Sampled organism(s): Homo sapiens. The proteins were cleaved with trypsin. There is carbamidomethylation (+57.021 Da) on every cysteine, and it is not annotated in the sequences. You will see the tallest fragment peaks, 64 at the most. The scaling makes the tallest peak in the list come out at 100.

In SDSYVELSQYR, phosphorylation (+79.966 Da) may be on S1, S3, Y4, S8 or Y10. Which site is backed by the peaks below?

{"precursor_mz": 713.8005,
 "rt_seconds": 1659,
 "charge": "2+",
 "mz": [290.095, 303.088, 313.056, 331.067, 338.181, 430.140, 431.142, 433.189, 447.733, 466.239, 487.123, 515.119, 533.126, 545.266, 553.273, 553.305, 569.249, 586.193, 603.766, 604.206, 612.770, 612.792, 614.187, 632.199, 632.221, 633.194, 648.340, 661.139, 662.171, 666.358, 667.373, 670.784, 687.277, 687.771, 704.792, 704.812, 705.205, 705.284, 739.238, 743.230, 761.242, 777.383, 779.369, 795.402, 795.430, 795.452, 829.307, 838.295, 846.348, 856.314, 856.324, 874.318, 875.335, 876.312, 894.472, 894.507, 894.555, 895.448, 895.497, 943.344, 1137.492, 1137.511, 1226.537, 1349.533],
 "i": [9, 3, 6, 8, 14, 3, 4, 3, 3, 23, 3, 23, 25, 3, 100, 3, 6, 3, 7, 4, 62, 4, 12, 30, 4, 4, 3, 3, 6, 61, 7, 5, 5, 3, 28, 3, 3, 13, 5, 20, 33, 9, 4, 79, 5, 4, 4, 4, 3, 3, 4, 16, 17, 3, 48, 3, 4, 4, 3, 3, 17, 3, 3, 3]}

The modification is assigned to Y4: SDSY[Phospho]VELSQYR. Looking at b3 at 290.095, y8 2+ at 569.249 and y8 at 1137.492, the match is with Y4, not with S3. b3 at 290.095, y9 2+ at 612.770 and y8 at 1137.492 can be matched with the modification on Y4, but not with it on S1. Checked against y4 at 553.273, y5 at 666.358 and y6 at 795.402: Y4 fits, no fit for S8.

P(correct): 99%
Annotated peaks: 290.095 (b3), 313.056 (SY[Phospho]-H2O internal), 331.067 (SY[Phospho] internal), 338.181 (y2), 447.733 (y7 2+), 466.239 (y3), 515.119 (b4-H2O), 533.126 (b4), 553.273 (y4), 569.249 (y8 2+), 603.766 (y9-H2O 2+), 612.770 (y9 2+), 614.187 (b5-H2O), 632.199 (b5), 648.340 (y5-H2O), 666.358 (y5), 704.792 (parent-H2O 2+), 705.284 (parent-NH3 2+), 743.230 (b6-H2O), 761.242 (b6), 777.383 (y6-H2O), 795.402 (y6), 856.314 (b7-H2O), 874.318 (b7), 894.472 (y7), 943.344 (b8-H2O), 1137.492 (y8)